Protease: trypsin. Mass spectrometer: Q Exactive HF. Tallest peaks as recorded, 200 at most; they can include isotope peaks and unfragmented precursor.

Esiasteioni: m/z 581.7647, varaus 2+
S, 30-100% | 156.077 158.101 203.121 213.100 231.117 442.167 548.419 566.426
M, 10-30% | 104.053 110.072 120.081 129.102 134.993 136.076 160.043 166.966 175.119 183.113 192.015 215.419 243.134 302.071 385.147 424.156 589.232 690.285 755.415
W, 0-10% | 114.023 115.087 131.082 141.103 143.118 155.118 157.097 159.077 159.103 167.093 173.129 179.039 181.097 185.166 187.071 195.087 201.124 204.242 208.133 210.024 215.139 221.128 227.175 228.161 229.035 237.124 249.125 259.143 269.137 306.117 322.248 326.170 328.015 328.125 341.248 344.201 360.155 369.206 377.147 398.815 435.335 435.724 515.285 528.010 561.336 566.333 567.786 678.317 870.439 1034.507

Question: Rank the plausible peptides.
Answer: MVLETFGGDGH, probability 99%

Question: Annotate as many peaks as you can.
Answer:
156.08 y1
213.10 y2
328.13 y3
385.15 y4
442.17 y5
589.23 y6
690.29 y7
231.12 b2
344.20 b3
195.09 y2-H2O
424.16 y5-H2O
203.12 a2
377.15 int. FGGD
104.05 imm. M
110.07 imm. H
120.08 imm. F